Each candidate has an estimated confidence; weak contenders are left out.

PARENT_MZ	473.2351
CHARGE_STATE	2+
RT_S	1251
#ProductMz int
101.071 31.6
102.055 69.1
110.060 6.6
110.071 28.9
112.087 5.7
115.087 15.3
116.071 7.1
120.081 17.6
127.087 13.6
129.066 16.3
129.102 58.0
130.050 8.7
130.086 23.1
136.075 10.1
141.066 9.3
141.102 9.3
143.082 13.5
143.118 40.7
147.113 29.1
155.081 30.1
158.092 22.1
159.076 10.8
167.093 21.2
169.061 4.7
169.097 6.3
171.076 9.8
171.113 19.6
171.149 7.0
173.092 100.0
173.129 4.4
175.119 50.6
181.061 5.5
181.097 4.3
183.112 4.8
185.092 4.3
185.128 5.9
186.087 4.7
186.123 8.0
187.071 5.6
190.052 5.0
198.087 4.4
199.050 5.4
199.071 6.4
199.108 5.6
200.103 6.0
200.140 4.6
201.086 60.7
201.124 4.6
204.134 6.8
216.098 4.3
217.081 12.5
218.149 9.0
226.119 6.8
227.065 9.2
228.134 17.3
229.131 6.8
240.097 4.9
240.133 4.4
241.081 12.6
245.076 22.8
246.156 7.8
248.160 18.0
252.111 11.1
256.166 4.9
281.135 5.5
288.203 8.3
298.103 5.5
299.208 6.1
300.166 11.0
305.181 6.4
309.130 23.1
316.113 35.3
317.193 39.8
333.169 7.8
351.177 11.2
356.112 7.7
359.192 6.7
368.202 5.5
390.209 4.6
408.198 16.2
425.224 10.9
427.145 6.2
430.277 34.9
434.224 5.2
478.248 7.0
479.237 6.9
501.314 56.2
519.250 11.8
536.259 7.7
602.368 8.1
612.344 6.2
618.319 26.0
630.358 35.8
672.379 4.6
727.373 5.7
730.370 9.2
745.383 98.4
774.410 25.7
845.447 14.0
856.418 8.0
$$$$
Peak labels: 175.119 [y1] | 246.156 [y2] | 317.193 [y3] | 430.277 [y4] | 501.314 [y5] | 630.358 [y6] | 745.383 [y7] | 201.086 [b2] | 316.113 [b3] | 158.092 [y1-NH3] | 229.131 [y2-NH3] | 300.166 [y3-NH3] | 612.344 [y6-H2O] | 727.373 [y7-H2O] | 856.418 [y8-H2O] | 298.103 [b3-H2O] | 427.145 [b4-H2O] | 173.092 [a2] | 256.166 [internal AIA] | 102.055 [E immonium] | 112.087 [R-NH3 immonium]
Possible identities:
1. AEDEAIAAR, probability 99%
Calculated mass: 944.4563 Da
Precursor error: -0.7 ppm
Share of listed intensity explained: 42%
Cleavages seen: 7 of 8
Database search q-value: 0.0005
Observed mass: 944.456 Da

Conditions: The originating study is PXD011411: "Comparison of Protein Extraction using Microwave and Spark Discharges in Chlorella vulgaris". The sample was prepared from Chlorella vulgaris. Recorded for this sample: material: whole cells; treatment: spark discharge; extract: pellet; time: directly processed. The protease used was trypsin. Data were collected with HCD fragmentation on Q Exactive.